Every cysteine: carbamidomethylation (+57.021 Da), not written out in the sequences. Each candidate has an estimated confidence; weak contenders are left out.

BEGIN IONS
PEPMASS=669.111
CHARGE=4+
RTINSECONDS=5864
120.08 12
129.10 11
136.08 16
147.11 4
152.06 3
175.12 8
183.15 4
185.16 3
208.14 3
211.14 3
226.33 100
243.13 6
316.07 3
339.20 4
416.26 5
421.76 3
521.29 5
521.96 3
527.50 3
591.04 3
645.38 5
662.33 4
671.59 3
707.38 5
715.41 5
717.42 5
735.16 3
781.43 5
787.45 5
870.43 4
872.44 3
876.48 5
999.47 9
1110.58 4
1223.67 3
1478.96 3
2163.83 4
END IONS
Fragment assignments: 147.11 (y1), 876.48 (y7), 1110.58 (y9), 1223.67 (y10), 781.43 (y13^2), 521.29 (y13^3), 707.38 (b6), 870.43 (b7), 999.47 (b8), 129.10 (y1-H2O), 339.20 (int PLQ), 120.08 (Imm-F), 136.08 (Imm-Y)
Suggested sequence: ILHIDDYELPLQLSFPKDFLEK [0.90]
Monoisotopic mass: 2672.4102 Da | Explained intensity: 31% | Source protein: Inactive dipeptidyl peptidase 10 (Dpp10, Q6Q629) | Organism: Rattus norvegicus | Measured neutral mass: 2672.415 Da | Order taken from the database: I1-D6, P10-Q12, S14-F15, P16-E21

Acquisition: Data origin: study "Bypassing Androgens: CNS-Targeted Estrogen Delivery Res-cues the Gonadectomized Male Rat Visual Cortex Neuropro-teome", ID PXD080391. Source organism: Rattus norvegicus. Digestion was done with trypsin. Instrument for these spectra: Orbitrap Exploris 480.